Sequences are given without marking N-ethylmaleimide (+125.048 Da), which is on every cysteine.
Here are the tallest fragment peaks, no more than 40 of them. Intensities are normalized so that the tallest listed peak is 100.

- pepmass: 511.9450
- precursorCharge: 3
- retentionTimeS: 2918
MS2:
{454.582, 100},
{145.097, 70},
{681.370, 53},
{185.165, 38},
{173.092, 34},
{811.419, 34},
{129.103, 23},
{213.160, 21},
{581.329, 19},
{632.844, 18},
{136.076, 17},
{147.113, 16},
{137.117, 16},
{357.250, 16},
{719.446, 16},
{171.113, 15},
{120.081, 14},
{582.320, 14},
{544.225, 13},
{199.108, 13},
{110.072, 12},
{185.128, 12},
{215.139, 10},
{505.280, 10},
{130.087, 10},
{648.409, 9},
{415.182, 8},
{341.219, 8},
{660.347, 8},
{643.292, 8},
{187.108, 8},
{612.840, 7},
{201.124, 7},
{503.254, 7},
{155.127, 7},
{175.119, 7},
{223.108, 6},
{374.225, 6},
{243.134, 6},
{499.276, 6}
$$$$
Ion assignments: 147.113 -> y1; 357.250 -> y3; 648.409 -> y5; 719.446 -> y6; 582.320 -> y10^2+; 632.844 -> y11^2+; 681.370 -> y12^2+; 454.582 -> y12^3+; 173.092 -> b2; 129.103 -> y1-H2O; 130.087 -> y1-NH3; 145.097 -> a2; 415.182 -> internal-PTTD; 544.225 -> internal-PTTDE; 643.292 -> internal-PTTDEV; 136.076 -> Y immonium
Suggested sequence: TAPTTDEVAYKPIK, almost certain, 99%
Modifications: none
Theoretical neutral mass: 1532.8086 Da
Matched intensity: 59%
Bond coverage: 7 of 13
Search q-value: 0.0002
Observed mass: 1532.813 Da

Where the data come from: Taxon: Drosophila melanogaster. Proteins were proteolysed with trypsin. Instrument: Q Exactive Plus, HCD.